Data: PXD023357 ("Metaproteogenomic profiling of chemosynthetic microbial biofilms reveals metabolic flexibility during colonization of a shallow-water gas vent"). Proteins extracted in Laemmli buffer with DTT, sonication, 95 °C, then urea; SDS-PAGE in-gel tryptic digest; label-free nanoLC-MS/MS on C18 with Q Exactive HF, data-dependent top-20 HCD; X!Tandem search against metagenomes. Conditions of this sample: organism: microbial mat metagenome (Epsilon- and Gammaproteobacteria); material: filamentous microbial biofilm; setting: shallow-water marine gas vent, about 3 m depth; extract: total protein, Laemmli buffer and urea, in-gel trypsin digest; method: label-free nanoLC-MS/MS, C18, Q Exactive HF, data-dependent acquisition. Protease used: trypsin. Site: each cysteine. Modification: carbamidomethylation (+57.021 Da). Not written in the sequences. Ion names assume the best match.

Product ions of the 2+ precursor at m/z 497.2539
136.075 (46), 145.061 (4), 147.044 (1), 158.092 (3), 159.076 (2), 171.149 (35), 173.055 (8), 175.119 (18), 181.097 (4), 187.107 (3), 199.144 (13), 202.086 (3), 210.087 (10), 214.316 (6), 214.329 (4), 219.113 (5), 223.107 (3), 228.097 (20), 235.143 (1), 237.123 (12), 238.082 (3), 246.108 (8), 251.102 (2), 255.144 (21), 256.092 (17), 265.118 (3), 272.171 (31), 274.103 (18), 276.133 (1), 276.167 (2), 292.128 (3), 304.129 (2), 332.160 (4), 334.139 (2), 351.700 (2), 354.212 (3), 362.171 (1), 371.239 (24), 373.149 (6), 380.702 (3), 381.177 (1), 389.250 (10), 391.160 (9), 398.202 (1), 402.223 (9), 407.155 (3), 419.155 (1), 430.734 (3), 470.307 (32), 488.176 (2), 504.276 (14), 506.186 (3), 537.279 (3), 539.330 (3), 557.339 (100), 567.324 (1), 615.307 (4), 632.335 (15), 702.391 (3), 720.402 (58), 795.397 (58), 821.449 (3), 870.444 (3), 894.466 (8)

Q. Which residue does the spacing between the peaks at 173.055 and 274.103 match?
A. Observed difference: 101.048. Matching residue: threonine (T). Residue mass: 101.048.

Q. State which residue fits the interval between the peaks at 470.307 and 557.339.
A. They sit 87.032 apart, and that matches serine (S) (residue mass 87.032).

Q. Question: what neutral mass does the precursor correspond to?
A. 992.493 Da, which is the difference m/z − 1.00728 multiplied by 2.

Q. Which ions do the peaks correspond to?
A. 175.119 y1, 272.171 y2, 371.239 y3, 470.307 y4, 557.339 y5, 720.402 y6, 821.449 y7, 173.055 b2, 274.103 b3, 158.092 y1-NH3, 255.144 y2-NH3, 354.212 y3-NH3, 539.330 y5-H2O, 702.391 y6-H2O, 351.700 y6-H2O++, 402.223 y7-H2O++, 430.734 y8-H2O++, 256.092 b3-H2O, 419.155 b4-H2O, 506.186 b5-H2O, 145.061 a2, 246.108 a3, 159.076 GT internal, 171.149 VV-CO internal, 187.107 SV internal, 199.144 VV internal, 223.107 YS-CO internal, 237.123 TY-CO internal, 251.102 YS internal, 265.118 TY internal, 136.075 Y immonium

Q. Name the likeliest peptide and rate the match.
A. DGTYSVVPR (99%)

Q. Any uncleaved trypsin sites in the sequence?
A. No missed sites.